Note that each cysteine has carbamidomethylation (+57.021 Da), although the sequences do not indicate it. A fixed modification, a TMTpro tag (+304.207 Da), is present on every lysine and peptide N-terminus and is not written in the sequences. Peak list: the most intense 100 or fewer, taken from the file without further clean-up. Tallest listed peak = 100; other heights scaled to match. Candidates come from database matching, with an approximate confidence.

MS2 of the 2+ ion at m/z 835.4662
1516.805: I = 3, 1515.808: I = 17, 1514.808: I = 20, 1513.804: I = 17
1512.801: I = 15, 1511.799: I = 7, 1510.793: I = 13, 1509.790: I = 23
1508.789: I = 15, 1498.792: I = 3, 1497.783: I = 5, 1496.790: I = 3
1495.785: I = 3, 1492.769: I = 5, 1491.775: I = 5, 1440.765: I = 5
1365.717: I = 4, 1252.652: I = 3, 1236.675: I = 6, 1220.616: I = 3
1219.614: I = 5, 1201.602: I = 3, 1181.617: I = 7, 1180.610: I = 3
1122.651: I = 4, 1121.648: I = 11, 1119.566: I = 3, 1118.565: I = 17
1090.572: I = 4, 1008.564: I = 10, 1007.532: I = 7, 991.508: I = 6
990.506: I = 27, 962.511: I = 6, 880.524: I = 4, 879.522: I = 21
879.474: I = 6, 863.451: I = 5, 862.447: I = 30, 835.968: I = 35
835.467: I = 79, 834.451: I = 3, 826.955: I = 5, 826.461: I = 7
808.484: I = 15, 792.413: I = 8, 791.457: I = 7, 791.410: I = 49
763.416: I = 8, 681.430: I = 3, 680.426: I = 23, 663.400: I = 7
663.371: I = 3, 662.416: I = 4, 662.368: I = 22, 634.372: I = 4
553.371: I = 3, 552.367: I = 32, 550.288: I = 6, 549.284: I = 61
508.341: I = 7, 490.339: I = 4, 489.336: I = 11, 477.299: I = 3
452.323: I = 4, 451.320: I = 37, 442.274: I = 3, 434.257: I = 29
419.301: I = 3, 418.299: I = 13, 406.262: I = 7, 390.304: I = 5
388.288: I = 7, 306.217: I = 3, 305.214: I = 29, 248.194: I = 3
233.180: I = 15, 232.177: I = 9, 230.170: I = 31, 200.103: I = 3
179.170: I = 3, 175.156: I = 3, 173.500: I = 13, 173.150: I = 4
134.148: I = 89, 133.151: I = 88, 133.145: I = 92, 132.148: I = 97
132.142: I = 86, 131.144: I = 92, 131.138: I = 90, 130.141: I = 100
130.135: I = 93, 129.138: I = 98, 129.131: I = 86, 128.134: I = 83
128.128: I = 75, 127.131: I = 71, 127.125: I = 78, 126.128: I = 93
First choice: EDLEAQQTK (high)
Theoretical neutral mass: 1668.9180 Da; Mass error: -0.1 ppm; Backbone bonds with an ion: 8 of 8; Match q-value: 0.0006; Observed mass: 1668.918 Da
Explained peaks: 126.128: reporter ion | 127.125: reporter ion | 127.131: reporter ion | 128.128: reporter ion | 128.134: reporter ion | 129.131: reporter ion | 129.138: reporter ion | 130.135: reporter ion | 130.141: reporter ion | 131.138: reporter ion | 131.144: reporter ion | 132.142: reporter ion | 132.148: reporter ion | 133.145: reporter ion | 133.151: reporter ion | 134.148: reporter ion | 200.103: int(AQ) | 305.214: whole tag | 306.217: whole tag iso1 | 406.262: a(1) | 434.257: b(1) | 451.320: y(1) | 452.323: y(1) iso1 | 549.284: b(2) | 550.288: b(2) iso1 | 552.367: y(2) | 553.371: y(2) iso1 | 634.372: a(3) | 662.368: b(3) | 662.416: y(3)-H2O | 663.371: b(3) iso1 | 663.400: y(3)-NH3 | 680.426: y(3) | 681.430: y(3) iso1 | 763.416: a(4) | 791.410: b(4) | 791.457: y(4)-NH3 | 792.413: b(4) iso1 | 808.484: y(4) | 826.461: prec-H2O++ | 826.955: prec-H2O++ iso1 | 834.451: a(5) | 835.467: prec++ | 835.968: prec++ iso1 | 862.447: b(5) | 863.451: b(5) iso1 | 879.522: y(5) | 880.524: y(5) iso1 | 962.511: a(6) | 990.506: b(6) | 991.508: b(6) iso1 | 1008.564: y(6) | 1090.572: a(7) | 1118.565: b(7) | 1119.566: b(7) iso1 | 1121.648: y(7) | 1122.651: y(7) iso1 | 1201.602: b(8)-H2O | 1219.614: b(8) | 1220.616: b(8) iso1 | 1236.675: y(8)

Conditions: Sample origin: Rattus norvegicus. Brain proteomes of two parental rat strains and 29 HXB/BXH recombinant inbred strains were profiled by TMT-based proteomics to map genetic regulation of protein expression. Runs are fractions of pooled TMT-labelled samples, so individual strains are mixed within each run. Sample conditions: material: whole brain. Proteins were cut into peptides with trypsin. MS2 spectra: HCD, acquired on Orbitrap Fusion.